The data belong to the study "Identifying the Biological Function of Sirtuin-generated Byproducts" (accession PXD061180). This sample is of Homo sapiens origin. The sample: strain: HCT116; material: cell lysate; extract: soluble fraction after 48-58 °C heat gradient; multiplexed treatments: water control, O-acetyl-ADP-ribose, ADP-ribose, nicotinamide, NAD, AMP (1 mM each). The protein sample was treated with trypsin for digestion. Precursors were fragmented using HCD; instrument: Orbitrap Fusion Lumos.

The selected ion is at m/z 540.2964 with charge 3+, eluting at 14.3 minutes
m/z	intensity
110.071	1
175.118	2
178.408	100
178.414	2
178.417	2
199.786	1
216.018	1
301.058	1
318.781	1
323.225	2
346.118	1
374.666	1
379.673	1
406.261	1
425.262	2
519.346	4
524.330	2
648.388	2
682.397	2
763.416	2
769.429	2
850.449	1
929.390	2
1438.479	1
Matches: {"(tmtpro)-TLEDSSGTVLHR": "99%"}
Chemical formula: C62[13C]7H116N18[15N]2O24
Precursor error: +1.7 ppm
Intensity explained: 15%
Source protein: Angiomotin-like protein 2 (AMOTL2, Q9Y2J4)
Location: 3-14
Protein's organism: Homo sapiens
Precursor neutral mass: 1617.867 Da
Order taken from the database: G7-T8, L10-H11
Annotation:
immonium H: 110.071
y1: 175.118
b1: 406.261
y3: 425.262
b2: 519.346
y4: 524.330
b3: 648.388
y6: 682.397
b4: 763.416
y7: 769.429
b5: 850.449